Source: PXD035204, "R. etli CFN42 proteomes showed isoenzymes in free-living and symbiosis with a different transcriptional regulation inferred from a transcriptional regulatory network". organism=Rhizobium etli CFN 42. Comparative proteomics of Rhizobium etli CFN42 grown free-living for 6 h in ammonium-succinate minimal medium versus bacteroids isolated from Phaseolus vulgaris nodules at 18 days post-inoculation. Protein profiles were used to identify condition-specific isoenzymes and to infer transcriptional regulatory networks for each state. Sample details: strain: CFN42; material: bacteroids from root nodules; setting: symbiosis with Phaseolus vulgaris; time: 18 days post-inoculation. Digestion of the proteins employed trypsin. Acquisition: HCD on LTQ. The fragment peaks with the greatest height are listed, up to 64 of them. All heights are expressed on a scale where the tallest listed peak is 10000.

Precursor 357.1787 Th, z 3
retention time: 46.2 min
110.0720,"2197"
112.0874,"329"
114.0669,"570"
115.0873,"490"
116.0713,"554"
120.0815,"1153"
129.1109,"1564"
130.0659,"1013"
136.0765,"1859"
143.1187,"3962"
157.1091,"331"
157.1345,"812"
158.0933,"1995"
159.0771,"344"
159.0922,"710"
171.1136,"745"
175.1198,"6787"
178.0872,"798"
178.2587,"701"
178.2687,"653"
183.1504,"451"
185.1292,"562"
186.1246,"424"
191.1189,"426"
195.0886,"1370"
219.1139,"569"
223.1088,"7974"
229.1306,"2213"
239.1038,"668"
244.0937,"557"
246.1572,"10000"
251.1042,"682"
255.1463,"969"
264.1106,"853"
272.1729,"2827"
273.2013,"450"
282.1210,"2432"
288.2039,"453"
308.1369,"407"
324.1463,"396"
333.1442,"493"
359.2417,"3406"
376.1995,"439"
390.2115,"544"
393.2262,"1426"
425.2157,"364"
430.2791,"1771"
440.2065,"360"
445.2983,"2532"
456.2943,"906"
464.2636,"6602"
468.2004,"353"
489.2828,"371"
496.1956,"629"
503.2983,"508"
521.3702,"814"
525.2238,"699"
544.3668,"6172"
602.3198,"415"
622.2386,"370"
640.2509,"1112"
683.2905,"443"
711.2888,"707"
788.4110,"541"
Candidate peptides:
- SGHWGDAIAR - secure
Backbone bonds with an ion: 7 of 9 | Species: Rhizobium etli | Order not fixed by the main ion series: S1-H3
Annotation: 110.0720: imm. H; 112.0874: imm. R-17; 157.1091: y(1)-18; 158.0933: y(1)-17; 159.0922: imm. W; 175.1198: y(1); 229.1306: y(2)-17; 244.0937: int(GDA); 246.1572: y(2); 264.1106: b(3)-18; 282.1210: b(3); 359.2417: y(3); 430.2791: y(4); 440.2065: a(4); 468.2004: b(4); 496.1956: int(HWGD); 525.2238: b(5); 622.2386: b(6)-18; 640.2509: b(6); 683.2905: a(7); 711.2888: b(7); 788.4110: y(7)